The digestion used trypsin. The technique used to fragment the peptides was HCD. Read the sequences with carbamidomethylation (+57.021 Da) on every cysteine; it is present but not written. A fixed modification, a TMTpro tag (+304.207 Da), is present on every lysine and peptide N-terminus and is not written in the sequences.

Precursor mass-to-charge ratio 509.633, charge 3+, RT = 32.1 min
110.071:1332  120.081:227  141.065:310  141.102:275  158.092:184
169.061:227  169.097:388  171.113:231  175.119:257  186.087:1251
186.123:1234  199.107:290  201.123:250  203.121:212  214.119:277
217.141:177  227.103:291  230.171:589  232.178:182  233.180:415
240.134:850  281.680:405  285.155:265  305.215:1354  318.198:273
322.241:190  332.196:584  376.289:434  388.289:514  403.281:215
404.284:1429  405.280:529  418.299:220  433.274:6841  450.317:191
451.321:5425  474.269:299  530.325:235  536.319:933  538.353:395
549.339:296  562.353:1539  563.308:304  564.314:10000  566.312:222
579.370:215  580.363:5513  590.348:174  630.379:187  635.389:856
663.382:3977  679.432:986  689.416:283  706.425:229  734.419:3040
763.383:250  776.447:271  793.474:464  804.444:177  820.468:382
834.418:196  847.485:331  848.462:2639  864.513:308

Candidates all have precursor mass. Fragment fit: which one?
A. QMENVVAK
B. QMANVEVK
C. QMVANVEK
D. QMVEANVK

C
Matching the b and y ions to the spectrum gives 3 for A, 5 for B, 10 for C and 5 for D.

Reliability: 0.99
Matched peaks:
- 158.092: internal AN-CO
- 171.113: internal VA
- 186.087: internal AN
- 186.123: internal NV-CO
- 214.119: internal NV
- 281.680: y2-H2O(2+)
- 285.155: internal VAN
- 305.215: cleaved tag
- 405.280: a1
- 433.274: b1
- 451.321: y1
- 536.319: a2
- 562.353: y2-H2O
- 564.314: b2
- 580.363: y2
- 635.389: a3
- 663.382: b3
- 679.432: y3
- 706.425: a4
- 734.419: b4
- 776.447: y4-NH3
- 793.474: y4
- 820.468: a5
- 847.485: y5-NH3
- 848.462: b5
- 864.513: y5